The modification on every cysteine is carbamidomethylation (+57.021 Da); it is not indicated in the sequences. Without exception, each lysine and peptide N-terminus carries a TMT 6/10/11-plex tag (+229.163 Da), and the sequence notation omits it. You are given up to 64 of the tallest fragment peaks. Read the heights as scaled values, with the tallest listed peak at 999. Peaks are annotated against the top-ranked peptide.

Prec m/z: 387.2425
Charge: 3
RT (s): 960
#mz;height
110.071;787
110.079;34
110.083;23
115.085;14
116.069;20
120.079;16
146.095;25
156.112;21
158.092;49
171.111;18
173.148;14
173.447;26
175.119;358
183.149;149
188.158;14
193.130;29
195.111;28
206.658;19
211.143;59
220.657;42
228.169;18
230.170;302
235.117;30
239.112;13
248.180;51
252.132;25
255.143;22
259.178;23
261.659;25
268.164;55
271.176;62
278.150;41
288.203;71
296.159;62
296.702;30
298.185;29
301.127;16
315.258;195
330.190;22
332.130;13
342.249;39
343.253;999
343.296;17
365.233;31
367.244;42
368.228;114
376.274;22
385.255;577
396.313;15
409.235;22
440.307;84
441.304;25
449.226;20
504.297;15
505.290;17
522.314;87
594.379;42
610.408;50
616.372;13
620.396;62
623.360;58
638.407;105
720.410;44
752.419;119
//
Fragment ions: 175.12 = y1 | 288.20 = y2 | 385.26 = y3 | 193.13 = y3++ | 522.31 = y4 | 261.66 = y4++ | 623.36 = y5 | 720.41 = y6 | 409.24 = y7++ | 343.25 = b1 | 440.31 = b2 | 638.41 = b4 | 158.09 = y1-NH3 | 271.18 = y2-NH3 | 367.24 = y3-H2O | 368.23 = y3-NH3 | 505.29 = y4-NH3 | 620.40 = b4-H2O | 315.26 = a1 | 610.41 = a4 | 183.15 = int(PI-CO) | 195.11 = int(PP) | 211.14 = int(PI) | 235.12 = int(HP) | 239.11 = int(TH) | 278.15 = int(PPT-H2O) | 296.16 = int(PPT) | 110.07 = Imm-H | 230.17 = intact tag
Interpretation: LPPTHPIR (99%)
Modifications: only the fixed ones
Precursor mass error: -1.7 ppm
Explained intensity: 83%
Backbone bonds with an ion: 7 of 7
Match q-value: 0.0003
Measured neutral mass: 1158.706 Da
Order not shown by the fragments: none

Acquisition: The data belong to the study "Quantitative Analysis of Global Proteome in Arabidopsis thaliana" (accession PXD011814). The sample originates from Arabidopsis thaliana. Conditions of this sample: material: seedling. Digested with trypsin. Recorded with HCD fragmentation (instrument: Q Exactive).